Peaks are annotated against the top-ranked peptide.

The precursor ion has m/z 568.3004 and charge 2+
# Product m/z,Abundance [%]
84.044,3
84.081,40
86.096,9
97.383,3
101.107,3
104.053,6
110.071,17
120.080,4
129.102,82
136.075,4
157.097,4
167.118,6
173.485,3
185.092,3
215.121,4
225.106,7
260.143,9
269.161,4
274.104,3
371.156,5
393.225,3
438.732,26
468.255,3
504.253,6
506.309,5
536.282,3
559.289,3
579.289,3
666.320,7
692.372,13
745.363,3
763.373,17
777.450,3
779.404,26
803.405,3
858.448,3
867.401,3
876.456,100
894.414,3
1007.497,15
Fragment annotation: y8 at 876.456 | imm K-NH3 at 84.081 | y7 at 779.404 | y8(2+) at 438.732 | y9 at 1007.497 | y6 at 692.372 | imm L/I at 86.096 | b2 at 260.143 | imm M at 104.053 | y9(2+) at 504.253 | y4 at 506.309 | internal PSGE at 371.156 | imm F at 120.080 | internal PS-CO at 157.097 | a1 at 101.107 | internal PS at 185.092 | imm E-H2O at 84.044 | y8-H2O at 858.448 | internal SGE at 274.104 | prec-H2O(2+) at 559.289
Possible identities: {"KMPSGEFARI": 0.99}
Mods: none
Molecular formula: C50H82N14O14S
Precursor error: +0.6 ppm
Source protein: Proliferating cell nuclear antigen (PCNA, P12004)
Order taken from the database: G5-E6, F7-I10

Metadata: The sample originates from Homo sapiens. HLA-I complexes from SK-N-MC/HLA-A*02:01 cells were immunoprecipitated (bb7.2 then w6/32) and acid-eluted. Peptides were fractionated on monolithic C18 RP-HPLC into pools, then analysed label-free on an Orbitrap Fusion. Conditions of this sample: run type: fraction series; strain: SK-N-MC expressing HLA-A*02:01; material: cells; health: Ewing sarcoma; treatment: interferon gamma; dose: 100 IU/mL; time: 24 h; extract: HLA class I peptides (bb7.2 immunoprecipitation); fraction: 9. The peptides under study were measured in the absence of a protease digestion step. Acquisition details: instrument Orbitrap Fusion, fragmentation HCD.